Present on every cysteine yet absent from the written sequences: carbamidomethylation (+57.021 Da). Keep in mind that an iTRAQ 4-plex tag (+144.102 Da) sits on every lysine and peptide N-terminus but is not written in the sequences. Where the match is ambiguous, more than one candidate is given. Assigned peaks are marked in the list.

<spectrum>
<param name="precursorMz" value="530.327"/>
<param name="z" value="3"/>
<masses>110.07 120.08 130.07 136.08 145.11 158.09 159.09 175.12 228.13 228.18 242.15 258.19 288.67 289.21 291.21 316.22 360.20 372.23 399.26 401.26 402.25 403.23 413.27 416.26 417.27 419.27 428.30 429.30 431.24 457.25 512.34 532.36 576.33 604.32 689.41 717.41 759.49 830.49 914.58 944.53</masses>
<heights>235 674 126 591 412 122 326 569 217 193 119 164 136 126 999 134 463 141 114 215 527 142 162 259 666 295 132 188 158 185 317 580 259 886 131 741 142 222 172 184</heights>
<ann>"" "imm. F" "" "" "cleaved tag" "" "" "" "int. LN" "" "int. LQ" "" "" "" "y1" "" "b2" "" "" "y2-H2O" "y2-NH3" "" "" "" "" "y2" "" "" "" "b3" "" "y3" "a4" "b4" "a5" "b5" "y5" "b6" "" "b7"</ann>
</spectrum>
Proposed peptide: TNPFILNILQK
Posterior probability: 99%
Elemental formula: C69[13C]6H125N17[15N]2O18; Calculated monoisotopic mass: 1587.9592 Da; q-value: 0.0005

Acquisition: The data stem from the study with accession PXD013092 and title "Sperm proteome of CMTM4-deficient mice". This one is from Mus musculus. Proteins were cut into peptides with trypsin. The mass spectrometer used for acquisition was Q Exactive.